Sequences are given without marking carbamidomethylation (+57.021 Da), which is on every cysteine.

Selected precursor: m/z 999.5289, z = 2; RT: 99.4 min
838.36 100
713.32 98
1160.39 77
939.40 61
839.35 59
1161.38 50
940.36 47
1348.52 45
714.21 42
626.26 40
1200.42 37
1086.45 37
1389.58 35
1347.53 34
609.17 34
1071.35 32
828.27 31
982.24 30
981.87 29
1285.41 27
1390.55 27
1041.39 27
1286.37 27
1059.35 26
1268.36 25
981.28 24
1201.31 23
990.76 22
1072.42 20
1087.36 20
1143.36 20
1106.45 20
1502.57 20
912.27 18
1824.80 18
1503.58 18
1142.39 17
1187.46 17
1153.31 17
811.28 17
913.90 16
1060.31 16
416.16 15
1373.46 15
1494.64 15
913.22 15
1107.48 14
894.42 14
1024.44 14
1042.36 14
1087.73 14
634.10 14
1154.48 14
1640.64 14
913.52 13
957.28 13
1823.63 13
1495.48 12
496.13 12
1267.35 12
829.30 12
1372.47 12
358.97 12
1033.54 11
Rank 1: GDPILIDSTFTPDPAVIAR (tentative, 50%); GDPILIDSTFTPDPAVLAR (tentative, 50%)
These differ only by I and L, which have the same mass.
Fragment assignments under the best match:
838.36 100 y8
713.32 98 none
1160.39 77 b11
939.40 61 y9
839.35 59 y8 isotope
1161.38 50 b11 isotope
940.36 47 y9 isotope
1348.52 45 none
714.21 42 none
626.26 40 y6
1200.42 37 none
1086.45 37 y10
1389.58 35 y13
1347.53 34 none
609.17 34 b6
1071.35 32 none
828.27 31 none
982.24 30 none
981.87 29 none
1285.41 27 none
1390.55 27 y13 isotope
1041.39 27 b10-H2O
1286.37 27 none
1059.35 26 b10
1268.36 25 none
981.28 24 none
1201.31 23 none
990.76 22 none
1072.42 20 none
1087.36 20 y10 isotope
1143.36 20 none
1106.45 20 none
1502.57 20 y14
912.27 18 b9
1824.80 18 none
1503.58 18 y14 isotope
1142.39 17 b11-H2O
1187.46 17 y11
1153.31 17 none
811.28 17 b8
913.90 16 y17++
1060.31 16 b10 isotope
416.16 15 none
1373.46 15 none
1494.64 15 none
913.22 15 none
1107.48 14 none
894.42 14 b9-H2O
1024.44 14 none
1042.36 14 b10-H2O isotope
1087.73 14 none
634.10 14 none
1154.48 14 none
1640.64 14 none
913.52 13 none
957.28 13 none
1823.63 13 none
1495.48 12 none
496.13 12 b5
1267.35 12 none
829.30 12 none
1372.47 12 b13
358.97 12 y3
1033.54 11 none

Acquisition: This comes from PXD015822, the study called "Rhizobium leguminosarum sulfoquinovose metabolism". Source species: Rhizobium cf. leguminosarum. Sample details: material: whole cell lysate; treatment: sulfoquinovose. Peptides were generated by digestion with trypsin. Spectra from LTQ Orbitrap Elite, fragmentation method CID. Fragment tolerance: 0.5 m/z.